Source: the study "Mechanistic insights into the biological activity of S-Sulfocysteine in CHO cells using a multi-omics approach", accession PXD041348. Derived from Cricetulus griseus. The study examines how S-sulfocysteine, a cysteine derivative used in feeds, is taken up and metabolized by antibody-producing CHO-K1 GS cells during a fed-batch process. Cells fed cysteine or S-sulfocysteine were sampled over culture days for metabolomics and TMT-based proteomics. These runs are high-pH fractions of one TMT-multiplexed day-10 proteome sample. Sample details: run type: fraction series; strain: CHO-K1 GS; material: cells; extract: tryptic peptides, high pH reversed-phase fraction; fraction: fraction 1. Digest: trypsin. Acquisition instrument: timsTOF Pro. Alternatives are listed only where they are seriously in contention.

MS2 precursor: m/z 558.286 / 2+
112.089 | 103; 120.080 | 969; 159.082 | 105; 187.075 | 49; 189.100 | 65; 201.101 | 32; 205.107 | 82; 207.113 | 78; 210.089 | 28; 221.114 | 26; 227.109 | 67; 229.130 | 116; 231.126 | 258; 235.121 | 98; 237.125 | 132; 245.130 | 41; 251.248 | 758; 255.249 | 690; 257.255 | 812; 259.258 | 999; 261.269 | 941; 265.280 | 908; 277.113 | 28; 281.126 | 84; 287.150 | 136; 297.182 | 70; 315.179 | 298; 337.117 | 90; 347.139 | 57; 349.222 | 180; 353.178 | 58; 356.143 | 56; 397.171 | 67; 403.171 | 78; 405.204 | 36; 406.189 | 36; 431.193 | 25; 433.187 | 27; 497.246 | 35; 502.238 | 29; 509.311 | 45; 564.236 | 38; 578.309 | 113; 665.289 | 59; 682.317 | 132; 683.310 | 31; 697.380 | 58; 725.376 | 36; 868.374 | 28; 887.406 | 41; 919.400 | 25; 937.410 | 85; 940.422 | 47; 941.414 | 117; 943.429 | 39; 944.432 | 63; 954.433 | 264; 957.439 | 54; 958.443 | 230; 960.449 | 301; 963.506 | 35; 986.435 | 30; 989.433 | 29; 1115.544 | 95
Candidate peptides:
1. (+304.21)-EGSFESR (confidence 90%)
Molecular formula: C41[13C]7H75N11[15N]2O17
Theoretical neutral mass: 1114.5579 Da
Share of listed intensity explained: 13%
Backbone bonds with an ion: 3 of 6
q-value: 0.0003
Precursor neutral mass: 1114.557 Da
Residues the ladder does not order: G2-S3, E5-R7
Interpreted peaks: 120.080: F immonium, 682.317: y6, 578.309: b3, 665.289: y6-NH3, 697.380: a4, 725.376: b4